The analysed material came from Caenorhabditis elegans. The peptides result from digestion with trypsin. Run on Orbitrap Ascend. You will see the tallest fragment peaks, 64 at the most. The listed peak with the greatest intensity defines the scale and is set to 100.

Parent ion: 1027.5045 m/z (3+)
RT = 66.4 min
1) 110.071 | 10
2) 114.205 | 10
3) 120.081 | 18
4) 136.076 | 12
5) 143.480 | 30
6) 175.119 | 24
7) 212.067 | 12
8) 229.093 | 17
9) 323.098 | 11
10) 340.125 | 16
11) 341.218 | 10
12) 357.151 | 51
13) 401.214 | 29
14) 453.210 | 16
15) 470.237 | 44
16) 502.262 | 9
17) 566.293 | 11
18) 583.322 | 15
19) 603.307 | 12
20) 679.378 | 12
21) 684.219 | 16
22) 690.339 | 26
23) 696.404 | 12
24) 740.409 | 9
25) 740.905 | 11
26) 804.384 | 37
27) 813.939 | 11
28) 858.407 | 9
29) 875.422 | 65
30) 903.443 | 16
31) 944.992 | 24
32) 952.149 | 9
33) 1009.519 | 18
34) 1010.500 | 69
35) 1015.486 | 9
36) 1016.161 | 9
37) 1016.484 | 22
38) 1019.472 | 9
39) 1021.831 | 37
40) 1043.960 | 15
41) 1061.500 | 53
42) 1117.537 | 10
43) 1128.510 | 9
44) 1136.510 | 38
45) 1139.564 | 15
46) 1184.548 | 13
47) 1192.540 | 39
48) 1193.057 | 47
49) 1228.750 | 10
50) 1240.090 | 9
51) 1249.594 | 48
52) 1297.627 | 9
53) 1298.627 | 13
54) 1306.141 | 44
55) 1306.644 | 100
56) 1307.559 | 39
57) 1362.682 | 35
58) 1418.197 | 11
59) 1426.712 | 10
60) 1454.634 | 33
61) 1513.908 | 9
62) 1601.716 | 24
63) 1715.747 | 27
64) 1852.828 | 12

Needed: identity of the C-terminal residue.
R = arginine.

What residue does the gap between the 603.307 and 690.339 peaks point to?
Gap 87.032: serine (S), residue mass 87.032.

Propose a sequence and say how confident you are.
1. NNQLLLIK[Carbamidomethyl]SFHNFFDMWANSTTPER	0.85
2. something else	0.15

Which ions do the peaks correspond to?
175.119 y1 | 401.214 y3 | 502.262 y4 | 603.307 y5 | 690.339 y6 | 804.384 y7 | 875.422 y8 | 1061.500 y9 | 1192.540 y10 | 1307.559 y11 | 1454.634 y12 | 1601.716 y13 | 1715.747 y14 | 1043.960 y17^2 | 1136.510 y18^2 | 1193.057 y19^2 | 1249.594 y20^2 | 1306.141 y21^2 | 1362.682 y22^2 | 1426.712 y23^2 | 229.093 b2 | 357.151 b3 | 470.237 b4 | 583.322 b5 | 696.404 b6 | 740.409 b12^2 | 813.939 b13^2 | 944.992 b15^2 | 1010.500 b16^2 | 1184.548 y19-NH3^2 | 1297.627 y21-NH3^2 | 1418.197 y23-NH3^2 | 212.067 b2-NH3 | 340.125 b3-NH3 | 453.210 b4-NH3 | 566.293 b5-NH3 | 679.378 b6-NH3 | 1021.831 precursor-NH3^3 | 110.071 H immonium | 120.081 F immonium | 740.905 b12^2 isotope | 1306.644 y21^2 isotope

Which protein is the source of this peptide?
Condensin complex subunit capg-1 (capg-1, G5EFJ4), residues 885 to 909.

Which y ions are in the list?
y1, y3, y4, y5, y6, y7, y8, y9, y10, y11, y12, y13, y14, y17, y18, y19, y20, y21, y22 and y23.

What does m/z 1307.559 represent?
It is y11 at m/z 1307.559: the last 11 residues (DMWANSTTPER), charge 1+.

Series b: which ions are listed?
b2, b3, b4, b5, b6, b12, b13, b15 and b16.